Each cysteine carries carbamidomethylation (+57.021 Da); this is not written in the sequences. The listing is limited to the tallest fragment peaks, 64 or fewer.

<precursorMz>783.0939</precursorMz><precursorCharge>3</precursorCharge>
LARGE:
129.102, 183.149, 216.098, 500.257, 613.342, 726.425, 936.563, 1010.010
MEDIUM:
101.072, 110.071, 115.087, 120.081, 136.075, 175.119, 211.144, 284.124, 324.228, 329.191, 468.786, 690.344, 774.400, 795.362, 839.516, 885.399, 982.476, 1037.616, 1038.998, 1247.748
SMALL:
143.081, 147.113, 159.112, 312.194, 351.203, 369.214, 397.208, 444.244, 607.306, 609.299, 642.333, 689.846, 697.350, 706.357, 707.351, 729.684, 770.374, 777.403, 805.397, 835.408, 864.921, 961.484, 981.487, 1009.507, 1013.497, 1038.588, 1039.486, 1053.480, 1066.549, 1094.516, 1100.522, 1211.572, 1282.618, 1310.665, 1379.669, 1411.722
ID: KSEVYYDKSPLTPILLGNPGR - near certain
Modified residues: none
Elemental formula: C107H171N27O32
Bond coverage: 14 of 20
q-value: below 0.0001
Precursor neutral mass: 2346.260 Da
Assignments: {"136.075": "immonium Y", "175.119": "y1", "183.149": "internal PL-CO", "211.144": "internal PL", "312.194": "internal PLT", "324.228": "internal PIL", "329.191": "y3", "444.244": "b4", "468.786": "y9^2", "500.257": "y5", "607.306": "b5", "613.342": "y6", "697.350": "b12-H2O^2", "706.357": "b12^2", "726.425": "y7", "770.374": "b6", "839.516": "y8", "885.399": "b7", "936.563": "y9", "1013.497": "b8", "1037.616": "y10", "1100.522": "b9", "1247.748": "y12", "1310.665": "b11", "1411.722": "b12"}

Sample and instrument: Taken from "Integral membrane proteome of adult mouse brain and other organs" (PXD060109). Source species: Mus musculus. Proteins were proteolysed with trypsin.